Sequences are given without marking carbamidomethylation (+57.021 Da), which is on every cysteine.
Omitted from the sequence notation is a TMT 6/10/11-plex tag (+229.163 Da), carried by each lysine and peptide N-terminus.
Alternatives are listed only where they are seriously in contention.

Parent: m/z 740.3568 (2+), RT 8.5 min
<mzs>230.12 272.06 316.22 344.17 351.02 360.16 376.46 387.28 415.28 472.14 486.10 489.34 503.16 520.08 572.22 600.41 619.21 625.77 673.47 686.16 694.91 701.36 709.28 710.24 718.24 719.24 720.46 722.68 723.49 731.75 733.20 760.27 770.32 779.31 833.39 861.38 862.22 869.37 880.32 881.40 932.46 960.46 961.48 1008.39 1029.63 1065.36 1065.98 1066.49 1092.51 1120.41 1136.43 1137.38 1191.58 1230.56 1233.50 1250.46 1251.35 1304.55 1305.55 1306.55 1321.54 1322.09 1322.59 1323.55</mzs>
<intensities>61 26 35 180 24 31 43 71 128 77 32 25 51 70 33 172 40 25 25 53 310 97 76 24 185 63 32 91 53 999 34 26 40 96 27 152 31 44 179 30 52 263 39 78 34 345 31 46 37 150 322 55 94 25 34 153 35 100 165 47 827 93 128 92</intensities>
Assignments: 360.16 is y3 | 520.08 is y4 | 619.21 is y5 | 779.31 is y6 | 880.32 is y7 | 1008.39 is y8 | 1065.36 is y9 | 1136.43 is y10 | 344.17 is b1 | 415.28 is b2 | 472.14 is b3 | 600.41 is b4 | 701.36 is b5 | 861.38 is b6 | 960.46 is b7 | 1120.41 is b8 | 1191.58 is b9 | 1305.55 is b10 | 272.06 is y2-NH3 | 503.16 is y4-NH3 | 316.22 is a1 | 387.28 is a2 | 572.22 is a4 | 833.39 is a6 | 932.46 is a7 | 1092.51 is a8 | 731.75 is precursor-H2O++ | 862.22 is b6 M+1 | 881.40 is y7 M+1 | 961.48 is b7 M+1 | 1137.38 is y10 M+1 | 1306.55 is b10 M+1
Assignment: NAGQTCVCANR
Est. probability: 99%
Competing matches: none in contention
Mods: only the fixed ones
Formula: C54[13C]4H99N20[15N]O20S2
Precursor mass error: +4.7 ppm
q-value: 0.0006
Protein: Succinate-semialdehyde dehydrogenase [NADP(+)] GabD (gabD, P25526)
Taxon: Escherichia coli

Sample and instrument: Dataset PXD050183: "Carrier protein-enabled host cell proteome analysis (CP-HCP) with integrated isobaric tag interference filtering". Sample: Escherichia coli. Sample conditions: strain: DH5-alpha; material: cell lysate digest; medium: LB broth. The digesting enzyme was trypsin. The instrument in this experiment was Orbitrap Fusion; ions were fragmented by CID. Fragment m/z values are accurate only to about 0.5.